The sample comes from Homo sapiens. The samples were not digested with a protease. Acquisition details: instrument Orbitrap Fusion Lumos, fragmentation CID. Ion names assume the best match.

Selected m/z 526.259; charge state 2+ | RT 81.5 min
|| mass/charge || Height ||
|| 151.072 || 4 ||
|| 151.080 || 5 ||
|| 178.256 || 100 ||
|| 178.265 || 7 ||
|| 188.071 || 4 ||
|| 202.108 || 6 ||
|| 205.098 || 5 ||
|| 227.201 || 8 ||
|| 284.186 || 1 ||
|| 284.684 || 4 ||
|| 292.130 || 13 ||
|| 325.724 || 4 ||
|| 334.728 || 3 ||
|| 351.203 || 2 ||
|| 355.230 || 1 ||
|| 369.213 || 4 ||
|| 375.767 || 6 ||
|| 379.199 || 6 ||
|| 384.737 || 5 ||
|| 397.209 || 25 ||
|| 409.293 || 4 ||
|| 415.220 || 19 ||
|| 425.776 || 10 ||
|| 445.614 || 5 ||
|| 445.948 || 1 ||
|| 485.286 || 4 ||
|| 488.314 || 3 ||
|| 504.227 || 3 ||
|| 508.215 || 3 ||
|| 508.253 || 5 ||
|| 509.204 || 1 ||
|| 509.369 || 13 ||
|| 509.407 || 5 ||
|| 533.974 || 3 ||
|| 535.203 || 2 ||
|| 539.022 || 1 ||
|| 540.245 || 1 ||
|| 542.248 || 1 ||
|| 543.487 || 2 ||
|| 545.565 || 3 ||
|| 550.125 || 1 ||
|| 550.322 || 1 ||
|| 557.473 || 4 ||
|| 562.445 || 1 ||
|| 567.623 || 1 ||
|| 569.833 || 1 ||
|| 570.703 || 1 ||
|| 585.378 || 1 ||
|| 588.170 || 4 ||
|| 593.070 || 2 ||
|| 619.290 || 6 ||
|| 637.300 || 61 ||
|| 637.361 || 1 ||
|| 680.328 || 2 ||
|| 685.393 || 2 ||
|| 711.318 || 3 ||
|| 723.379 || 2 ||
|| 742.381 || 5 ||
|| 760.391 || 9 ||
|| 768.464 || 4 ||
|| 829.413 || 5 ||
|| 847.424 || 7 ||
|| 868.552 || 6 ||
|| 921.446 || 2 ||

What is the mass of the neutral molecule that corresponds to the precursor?
The m/z less the proton mass (1.00728), all multiplied by 2, is 1050.503 Da.

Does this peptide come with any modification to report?
Modifications to report: none.

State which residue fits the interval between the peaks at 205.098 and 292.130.
The spacing comes out at 87.032. That corresponds to serine (S), residue mass 87.032.

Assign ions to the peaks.
m/z 205.098: y1 +W
m/z 292.130: y2 +S
m/z 540.245: y4 +TF
m/z 637.300: y5 +P
m/z 415.220: b4
m/z 760.391: b7 +PTF
m/z 847.424: b8 +S
m/z 619.290: y5-H2O
m/z 397.209: b4-H2O
m/z 742.381: b7-H2O
m/z 829.413: b8-H2O

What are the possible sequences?
EVSVPTFSW 99%

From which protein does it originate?
Acyl-CoA 6-desaturase (FADS2, O95864), residues 15 to 23.

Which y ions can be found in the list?
y1, y2, y4 and y5.